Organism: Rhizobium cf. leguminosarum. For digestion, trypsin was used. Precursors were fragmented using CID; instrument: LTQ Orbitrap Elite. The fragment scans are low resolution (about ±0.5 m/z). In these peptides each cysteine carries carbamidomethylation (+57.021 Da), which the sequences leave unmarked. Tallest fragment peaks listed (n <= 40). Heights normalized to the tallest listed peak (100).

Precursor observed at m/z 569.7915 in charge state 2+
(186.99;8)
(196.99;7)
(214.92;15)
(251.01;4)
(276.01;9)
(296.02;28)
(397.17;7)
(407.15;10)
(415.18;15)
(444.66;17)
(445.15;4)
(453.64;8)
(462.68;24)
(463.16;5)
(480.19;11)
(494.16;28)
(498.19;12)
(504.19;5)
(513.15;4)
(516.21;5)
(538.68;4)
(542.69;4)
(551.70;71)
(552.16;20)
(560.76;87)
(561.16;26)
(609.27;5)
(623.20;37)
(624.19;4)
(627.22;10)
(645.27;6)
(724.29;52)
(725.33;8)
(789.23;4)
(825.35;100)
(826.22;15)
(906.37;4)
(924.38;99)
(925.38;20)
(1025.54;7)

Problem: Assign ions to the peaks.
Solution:
y2 +TR: 276.01
y3 +M: 407.15
y4 +S: 494.16
y5 +E: 623.20
y6 +T: 724.29
y7 +T: 825.35
y8 +V: 924.38
y8²⁺: 462.68
y9 +T: 1025.54
y9²⁺: 513.15
b2 +LT: 214.92
b4 +VT: 415.18
b5 +T: 516.21
b6 +E: 645.27
y8-H2O: 906.37
y8-H2O²⁺: 453.64
y9-H2O²⁺: 504.19
b2-H2O: 196.99
b3-H2O: 296.02
b4-H2O: 397.17
b5-H2O: 498.19
b6-H2O: 627.22
a2: 186.99
precursor-H2O²⁺: 560.76
y5 M+1: 624.19
y6 M+1: 725.33
y7 M+1: 826.22
y8 M+1: 925.38

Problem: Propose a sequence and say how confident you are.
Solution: LTVTTESMTR [99%]